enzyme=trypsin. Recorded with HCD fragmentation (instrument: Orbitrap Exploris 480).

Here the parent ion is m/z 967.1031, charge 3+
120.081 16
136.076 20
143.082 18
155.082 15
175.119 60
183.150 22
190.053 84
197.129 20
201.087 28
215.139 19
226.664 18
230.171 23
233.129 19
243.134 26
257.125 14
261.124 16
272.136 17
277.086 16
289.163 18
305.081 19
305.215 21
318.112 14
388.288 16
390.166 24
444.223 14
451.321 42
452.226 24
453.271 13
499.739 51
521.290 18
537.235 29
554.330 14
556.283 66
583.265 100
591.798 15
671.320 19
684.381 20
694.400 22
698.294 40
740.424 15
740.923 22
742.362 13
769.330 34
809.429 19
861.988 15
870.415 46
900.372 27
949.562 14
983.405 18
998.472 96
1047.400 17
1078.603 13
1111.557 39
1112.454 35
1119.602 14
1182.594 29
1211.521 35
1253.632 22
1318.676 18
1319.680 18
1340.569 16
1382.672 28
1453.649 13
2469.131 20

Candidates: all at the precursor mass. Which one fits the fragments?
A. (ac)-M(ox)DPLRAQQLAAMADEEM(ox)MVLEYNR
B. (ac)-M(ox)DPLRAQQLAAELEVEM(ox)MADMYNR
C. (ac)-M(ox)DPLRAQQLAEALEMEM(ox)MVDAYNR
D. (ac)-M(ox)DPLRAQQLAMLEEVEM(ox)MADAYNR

B = (ac)-M(ox)DPLRAQQLAAELEVEM(ox)MADMYNR.

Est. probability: 0.98
Peak assignments: 136.076 [immonium Y], 143.082 [internal AA], 175.119 [y1], 190.053 [b1], 201.087 [internal AE], 215.139 [internal EL-CO], 243.134 [internal EL], 257.125 [internal QQ], 272.136 [y2-NH3], 277.086 [a2], 289.163 [y2], 305.081 [b2], 318.112 [internal MAD], 452.226 [y3], 499.739 [b8++], 556.283 [b9++], 583.265 [y4], 591.798 [b10++], 671.320 [b5], 694.400 [internal PLRAQQ], 698.294 [y5], 742.362 [b6], 769.330 [y6], 870.415 [b7], 900.372 [y7], 983.405 [y8-CH4SO], 998.472 [b8], 1047.400 [y8], 1111.557 [b9], 1112.454 [y9-CH4SO], 1182.594 [b10], 1211.521 [y10-CH4SO], 1253.632 [b11], 1318.676 [b12-CH4SO], 1319.680 [b12-CH4SO iso1], 1340.569 [y11-CH4SO], 1382.672 [b12], 1453.649 [y12-CH4SO]